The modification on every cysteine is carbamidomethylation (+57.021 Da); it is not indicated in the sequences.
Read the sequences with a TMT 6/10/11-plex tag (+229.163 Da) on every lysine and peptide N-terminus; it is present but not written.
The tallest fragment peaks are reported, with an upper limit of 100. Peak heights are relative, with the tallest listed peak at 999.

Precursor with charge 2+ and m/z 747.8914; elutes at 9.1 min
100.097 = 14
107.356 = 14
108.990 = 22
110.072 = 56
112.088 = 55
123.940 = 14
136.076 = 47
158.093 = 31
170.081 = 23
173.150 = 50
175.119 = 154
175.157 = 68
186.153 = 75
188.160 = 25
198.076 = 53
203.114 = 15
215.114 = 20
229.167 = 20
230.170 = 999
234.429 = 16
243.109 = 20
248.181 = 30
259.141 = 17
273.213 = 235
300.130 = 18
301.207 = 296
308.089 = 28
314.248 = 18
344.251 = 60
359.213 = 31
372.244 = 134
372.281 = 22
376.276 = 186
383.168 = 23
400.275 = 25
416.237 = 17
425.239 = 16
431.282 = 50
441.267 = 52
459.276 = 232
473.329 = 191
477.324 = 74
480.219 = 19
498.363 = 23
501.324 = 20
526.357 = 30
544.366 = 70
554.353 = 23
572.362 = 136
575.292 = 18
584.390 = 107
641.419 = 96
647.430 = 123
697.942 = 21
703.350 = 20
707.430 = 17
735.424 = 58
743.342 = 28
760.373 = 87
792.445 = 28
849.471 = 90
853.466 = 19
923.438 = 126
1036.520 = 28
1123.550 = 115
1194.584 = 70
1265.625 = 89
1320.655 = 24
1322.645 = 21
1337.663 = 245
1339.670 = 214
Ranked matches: {"AASIYGGAGGQGTR": "high"}
Formula: C60[13C]4H104N19[15N]O21
Monoisotopic mass: 1493.7789 Da
Mass error: -7.2 ppm
Explained intensity: 60%
Observed mass: 1493.768 Da
Fragment annotation: 112.088: immonium R-17; 136.076: immonium Y; 158.093: y1-17; 175.119: y1; 230.170: whole tag; 243.109: internal-GGQ; 259.141: y2-17; 273.213: a1; 300.130: internal-GGQG; 301.207: b1; 344.251: a2; 372.244: b2; 431.282: a3; 441.267: b3-18; 459.276: b3; 544.366: a4; 554.353: b4-18; 572.362: b4; 575.292: y6; 703.350: y8; 707.430: a5; 735.424: b5; 743.342: y9-17; 760.373: y9; 792.445: b6; 849.471: b7; 923.438: y10; 1036.520: y11; 1123.550: y12; 1194.584: y13

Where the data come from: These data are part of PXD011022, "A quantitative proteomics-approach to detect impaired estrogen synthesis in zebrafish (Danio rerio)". Sample from Danio rerio. Sample details: material: testis; time: 21 days exposure. Digestion of the proteins employed trypsin. The data come from Q Exactive.